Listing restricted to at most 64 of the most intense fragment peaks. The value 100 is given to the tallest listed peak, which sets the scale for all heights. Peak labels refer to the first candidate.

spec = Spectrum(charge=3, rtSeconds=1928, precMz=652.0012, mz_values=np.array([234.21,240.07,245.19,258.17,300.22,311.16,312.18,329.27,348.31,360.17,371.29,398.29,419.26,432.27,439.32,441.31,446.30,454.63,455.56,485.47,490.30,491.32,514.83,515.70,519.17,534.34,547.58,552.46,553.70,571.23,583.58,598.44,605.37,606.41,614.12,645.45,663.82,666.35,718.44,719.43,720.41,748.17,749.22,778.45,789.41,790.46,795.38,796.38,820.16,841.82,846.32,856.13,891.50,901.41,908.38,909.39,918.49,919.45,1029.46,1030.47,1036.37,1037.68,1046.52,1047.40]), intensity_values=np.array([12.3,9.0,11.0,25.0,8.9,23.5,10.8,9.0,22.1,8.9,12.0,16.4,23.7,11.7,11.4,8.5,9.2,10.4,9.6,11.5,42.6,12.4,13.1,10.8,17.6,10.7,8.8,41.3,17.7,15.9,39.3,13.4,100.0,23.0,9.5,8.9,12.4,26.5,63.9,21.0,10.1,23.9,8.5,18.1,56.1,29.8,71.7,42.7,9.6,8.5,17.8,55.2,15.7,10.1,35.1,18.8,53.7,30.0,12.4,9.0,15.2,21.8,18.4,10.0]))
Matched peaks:
- 234.21: y2 +SK
- 348.31: y3 +N
- 419.26: y4 +A
- 490.30: y5 +A
- 605.37: y6 +D
- 718.44: y7 +L
- 789.41: y8 +A
- 918.49: y9 +E
- 1046.52: y10 +Q
- 311.16: b3 +[-17.0265]-QAQ
- 439.32: b4 +K
- 552.46: b5 +I
- 666.35: b6 +N
- 795.38: b7 +E
- 398.29: b7++
- 908.38: b8 +L
- 583.58: b10++ +QE
- 534.34: b5-H2O
- 778.45: b7-NH3
- 891.50: b8-NH3
- 491.32: y5 isotope
- 606.41: y6 isotope
- 719.43: y7 isotope
- 790.46: y8 isotope
- 796.38: b7 isotope
- 909.39: b8 isotope
- 919.45: y9 isotope
- 1047.40: y10 isotope
Putative IDs:
- [-17.0265]-QAQKINELQEALDAANSK (high)
Elemental formula: C82H136N24O31 | Calculated monoisotopic mass: 1952.9803 Da | Precursor error: +0.7 ppm | Intensity explained: 65% | Cleavages seen: 14 of 17 | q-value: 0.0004 | From protein: Myosin-4 (unc-54, P02566) | Order not fixed by the main ion series: Q1-Q3, S17-K18

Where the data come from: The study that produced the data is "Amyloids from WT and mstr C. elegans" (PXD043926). Origin (species): Caenorhabditis elegans. The study profiles the amyloid proteome of Caenorhabditis elegans, comparing wild-type (N2) worms with an mstr strain. Amyloids were enriched from young adult worms and analysed by bottom-up proteomics. Experimental condition: strain: N2; genotype: wild type; material: whole worms; time: young adult; extract: amyloid enrichment (water-recovered, NaCl-precipitated insoluble fraction). The protease used was trypsin. MS2 spectra: HCD, acquired on Orbitrap Fusion Lumos. Fragment tolerance: 0.5 m/z.